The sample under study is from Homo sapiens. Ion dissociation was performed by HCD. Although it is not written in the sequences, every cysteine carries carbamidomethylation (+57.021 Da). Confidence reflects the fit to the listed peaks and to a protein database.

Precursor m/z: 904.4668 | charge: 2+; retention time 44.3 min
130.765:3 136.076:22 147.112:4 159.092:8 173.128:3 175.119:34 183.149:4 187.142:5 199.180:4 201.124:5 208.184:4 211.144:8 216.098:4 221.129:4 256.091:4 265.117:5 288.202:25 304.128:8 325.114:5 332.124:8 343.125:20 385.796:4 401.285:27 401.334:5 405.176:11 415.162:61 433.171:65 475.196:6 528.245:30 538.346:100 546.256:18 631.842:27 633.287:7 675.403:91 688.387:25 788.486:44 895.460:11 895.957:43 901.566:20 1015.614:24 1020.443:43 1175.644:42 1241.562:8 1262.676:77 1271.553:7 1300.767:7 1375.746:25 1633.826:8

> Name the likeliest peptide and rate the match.
1. (pyro)-QGYTLSCNLLHHLLR (very strong, 99%)

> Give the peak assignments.
136.076 = Imm-Y | 173.128 = internal-LS-CO | 175.119 = y1+ | 201.124 = internal-LS | 265.117 = internal-YT | 288.202 = y2+ | 304.128 = a3+ | 332.124 = b3+ | 401.285 = y3+ | 405.176 = a4+ | 415.162 = b4-H2O+ | 433.171 = b4+ | 475.196 = internal-LSCN | 528.245 = b5-H2O+ | 538.346 = y4+ | 546.256 = b5+ | 631.842 = y10++ | 633.287 = b6+ | 675.403 = y5+ | 688.387 = y11++ | 788.486 = y6+ | 895.460 = precursor-H2O++ | 895.957 = precursor-NH3++ | 901.566 = y7+ | 1015.614 = y8+ | 1020.443 = b9+ | 1175.644 = y9+ | 1262.676 = y10+ | 1375.746 = y11+ | 1633.826 = b14+

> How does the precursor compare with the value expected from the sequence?
We calculate m/z 904.4672, so the error is -0.5 ppm.

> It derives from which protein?
Proteasome activator complex subunit 4 (PSME4, Q14997), residues 712 to 726.

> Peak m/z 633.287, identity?
Ion b6+ is the peak at m/z 633.287: the first 6 residues (QGYTLS), charge 1+.

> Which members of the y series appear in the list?
y1, y2, y3, y4, y5, y6, y7, y8, y9, y10 and y11.